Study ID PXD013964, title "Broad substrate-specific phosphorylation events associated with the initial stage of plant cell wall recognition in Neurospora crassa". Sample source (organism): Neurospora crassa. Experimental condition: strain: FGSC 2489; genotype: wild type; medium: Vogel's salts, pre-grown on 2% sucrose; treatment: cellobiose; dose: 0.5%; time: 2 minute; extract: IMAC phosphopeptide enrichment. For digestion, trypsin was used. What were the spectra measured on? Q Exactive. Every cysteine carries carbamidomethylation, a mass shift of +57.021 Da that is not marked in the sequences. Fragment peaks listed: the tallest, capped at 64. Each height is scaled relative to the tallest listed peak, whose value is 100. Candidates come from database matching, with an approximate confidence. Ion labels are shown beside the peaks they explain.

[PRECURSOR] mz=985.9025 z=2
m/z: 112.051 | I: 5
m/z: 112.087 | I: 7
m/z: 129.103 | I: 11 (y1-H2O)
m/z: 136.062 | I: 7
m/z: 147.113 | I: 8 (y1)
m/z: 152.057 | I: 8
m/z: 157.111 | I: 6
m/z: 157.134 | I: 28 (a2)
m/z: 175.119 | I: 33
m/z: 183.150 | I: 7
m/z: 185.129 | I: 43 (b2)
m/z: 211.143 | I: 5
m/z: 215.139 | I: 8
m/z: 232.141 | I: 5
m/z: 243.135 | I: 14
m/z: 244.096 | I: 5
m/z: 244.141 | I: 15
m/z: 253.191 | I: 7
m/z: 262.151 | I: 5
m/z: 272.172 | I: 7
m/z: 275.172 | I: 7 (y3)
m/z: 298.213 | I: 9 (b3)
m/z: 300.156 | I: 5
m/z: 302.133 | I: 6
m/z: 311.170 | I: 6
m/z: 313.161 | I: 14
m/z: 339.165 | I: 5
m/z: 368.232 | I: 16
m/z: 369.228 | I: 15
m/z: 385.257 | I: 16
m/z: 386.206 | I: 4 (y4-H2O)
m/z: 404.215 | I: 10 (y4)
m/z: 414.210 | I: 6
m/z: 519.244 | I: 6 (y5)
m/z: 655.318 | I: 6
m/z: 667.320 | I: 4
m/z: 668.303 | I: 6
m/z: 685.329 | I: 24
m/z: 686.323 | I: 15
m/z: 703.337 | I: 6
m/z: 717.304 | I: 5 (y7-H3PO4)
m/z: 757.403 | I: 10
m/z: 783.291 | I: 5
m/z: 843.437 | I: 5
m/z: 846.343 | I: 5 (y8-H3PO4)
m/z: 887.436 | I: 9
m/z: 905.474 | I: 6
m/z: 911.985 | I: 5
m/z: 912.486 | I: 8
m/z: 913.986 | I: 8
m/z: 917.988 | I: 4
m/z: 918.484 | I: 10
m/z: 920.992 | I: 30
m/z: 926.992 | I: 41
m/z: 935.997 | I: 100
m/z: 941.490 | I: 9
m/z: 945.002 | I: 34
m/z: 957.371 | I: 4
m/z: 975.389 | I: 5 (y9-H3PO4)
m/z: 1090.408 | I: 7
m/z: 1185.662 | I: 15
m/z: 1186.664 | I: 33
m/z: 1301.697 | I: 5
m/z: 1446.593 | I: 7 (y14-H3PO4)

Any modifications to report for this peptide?
Yes. To report: phosphorylation on S12.

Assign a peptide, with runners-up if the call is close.
ALLEGGLEDEES[+79.9663]EDEGAK, 90%

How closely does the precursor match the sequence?
Error -6.9 ppm vs. calculated m/z 985.9093.

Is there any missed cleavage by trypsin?
Missed cleavages: none.

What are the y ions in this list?
y1, y3, y4 and y5.